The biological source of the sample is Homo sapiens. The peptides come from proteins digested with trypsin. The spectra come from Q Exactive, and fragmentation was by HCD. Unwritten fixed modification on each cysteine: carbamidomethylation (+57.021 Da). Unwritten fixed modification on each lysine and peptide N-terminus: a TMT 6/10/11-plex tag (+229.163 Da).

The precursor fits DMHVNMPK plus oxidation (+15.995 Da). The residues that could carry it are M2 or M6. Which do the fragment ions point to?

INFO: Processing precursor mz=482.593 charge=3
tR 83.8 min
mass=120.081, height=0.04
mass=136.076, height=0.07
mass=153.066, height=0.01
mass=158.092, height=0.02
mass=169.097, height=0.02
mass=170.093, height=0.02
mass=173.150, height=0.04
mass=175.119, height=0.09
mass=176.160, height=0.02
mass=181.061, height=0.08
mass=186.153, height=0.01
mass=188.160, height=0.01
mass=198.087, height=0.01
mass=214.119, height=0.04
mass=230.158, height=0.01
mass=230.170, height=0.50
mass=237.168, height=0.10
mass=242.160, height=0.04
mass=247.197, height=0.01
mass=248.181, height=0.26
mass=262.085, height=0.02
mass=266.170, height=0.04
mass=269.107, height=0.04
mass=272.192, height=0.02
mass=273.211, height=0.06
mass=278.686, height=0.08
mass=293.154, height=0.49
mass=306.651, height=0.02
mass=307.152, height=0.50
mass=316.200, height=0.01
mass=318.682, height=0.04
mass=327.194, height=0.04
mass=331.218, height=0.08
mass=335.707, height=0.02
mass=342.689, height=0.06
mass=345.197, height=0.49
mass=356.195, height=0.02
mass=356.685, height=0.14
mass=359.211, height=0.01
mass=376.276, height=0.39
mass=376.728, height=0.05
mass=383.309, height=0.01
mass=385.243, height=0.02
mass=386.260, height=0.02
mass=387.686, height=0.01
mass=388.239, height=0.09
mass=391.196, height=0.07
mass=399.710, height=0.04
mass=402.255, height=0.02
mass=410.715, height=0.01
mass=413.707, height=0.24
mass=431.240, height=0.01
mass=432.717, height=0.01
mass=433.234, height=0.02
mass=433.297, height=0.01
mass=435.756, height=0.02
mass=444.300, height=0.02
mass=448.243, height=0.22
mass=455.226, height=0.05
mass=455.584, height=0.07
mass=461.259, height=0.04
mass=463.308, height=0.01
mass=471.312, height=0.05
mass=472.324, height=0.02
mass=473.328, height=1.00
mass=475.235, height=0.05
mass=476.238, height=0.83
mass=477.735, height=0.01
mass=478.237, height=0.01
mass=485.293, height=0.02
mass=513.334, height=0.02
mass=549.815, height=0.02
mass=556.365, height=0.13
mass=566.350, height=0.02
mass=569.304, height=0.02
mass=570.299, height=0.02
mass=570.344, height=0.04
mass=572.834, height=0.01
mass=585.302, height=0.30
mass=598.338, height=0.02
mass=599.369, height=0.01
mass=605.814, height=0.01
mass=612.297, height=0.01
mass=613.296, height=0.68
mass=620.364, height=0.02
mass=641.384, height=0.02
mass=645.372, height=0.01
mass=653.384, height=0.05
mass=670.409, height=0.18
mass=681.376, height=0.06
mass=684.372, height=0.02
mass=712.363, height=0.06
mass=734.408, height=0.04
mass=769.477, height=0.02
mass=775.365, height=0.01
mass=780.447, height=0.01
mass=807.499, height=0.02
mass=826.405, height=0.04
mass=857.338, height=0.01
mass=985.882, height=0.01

Evidence: b3++ at 307.152, b2 at 476.238 and b3 at 613.296. Fits M6. Does not fit M2. The modification is placed on M6, which gives DMHVNM[Oxidation]PK.

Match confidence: very high, 99%
Peak identities: y2 = 473.328; b2 = 476.238; b3 = 613.296; tag ion = 230.170; b3++ = 307.152; b1 = 345.197; y1 = 376.276; a3 = 585.302; b5++ = 413.707; a2 = 448.243; y4-CH4SO = 670.409; b4++ = 356.685; y3-CH4SO = 556.365; y2++ = 237.168; b4 = 712.363; MH internal = 269.107; y4 = 734.408; p-CH4SO+++ = 461.259; b5 = 826.405; VN internal = 214.119; y5-CH4SO = 769.477; y3 = 620.364; a4 = 684.372; NM[Oxidation] internal = 262.085